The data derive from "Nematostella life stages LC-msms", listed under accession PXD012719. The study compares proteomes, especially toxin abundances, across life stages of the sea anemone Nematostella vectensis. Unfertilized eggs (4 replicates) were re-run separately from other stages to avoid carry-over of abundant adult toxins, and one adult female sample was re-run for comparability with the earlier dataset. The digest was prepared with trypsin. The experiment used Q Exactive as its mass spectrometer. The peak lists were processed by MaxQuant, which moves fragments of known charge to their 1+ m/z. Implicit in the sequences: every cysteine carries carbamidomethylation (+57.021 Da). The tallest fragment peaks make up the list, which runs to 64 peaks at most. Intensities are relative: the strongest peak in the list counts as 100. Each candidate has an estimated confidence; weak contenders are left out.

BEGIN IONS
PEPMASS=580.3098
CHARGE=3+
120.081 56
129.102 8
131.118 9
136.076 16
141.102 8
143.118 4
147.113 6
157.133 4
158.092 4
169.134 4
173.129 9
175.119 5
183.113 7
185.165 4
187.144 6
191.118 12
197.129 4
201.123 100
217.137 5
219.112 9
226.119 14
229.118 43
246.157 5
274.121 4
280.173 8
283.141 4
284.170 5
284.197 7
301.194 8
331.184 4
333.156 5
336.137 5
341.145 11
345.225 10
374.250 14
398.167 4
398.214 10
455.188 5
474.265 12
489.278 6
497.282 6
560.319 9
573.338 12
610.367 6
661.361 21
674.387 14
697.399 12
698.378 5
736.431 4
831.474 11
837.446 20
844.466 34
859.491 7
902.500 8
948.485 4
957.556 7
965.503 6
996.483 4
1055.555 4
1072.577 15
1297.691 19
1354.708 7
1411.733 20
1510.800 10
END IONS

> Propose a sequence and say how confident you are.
{"DLVGGPQDIFSLVNHK": "99%"}

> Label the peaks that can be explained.
201.123: a2
120.081: immonium F
229.118: b2
844.466: y7
1411.733: y13
1297.691: y11
1072.577: y9
226.119: internal PQ
697.399: y6
341.145: internal PQD
1510.800: y14
398.214: y3
129.102: y1-H2O
957.556: y8
1354.708: y12
497.282: y4
610.367: y5
147.113: y1
284.170: y2
283.141: internal GPQ
398.167: internal GPQD
1055.555: y9-NH3

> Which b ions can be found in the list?
b2.

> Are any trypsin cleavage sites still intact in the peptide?
Missed sites: 0.

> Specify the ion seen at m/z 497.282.
m/z 497.282: y4, the last 4 residues (VNHK), charge 1+.

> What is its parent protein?
Metaxin 2 (NEMVEDRAFT_v1g126254, A7SPN8), residues 68 to 83.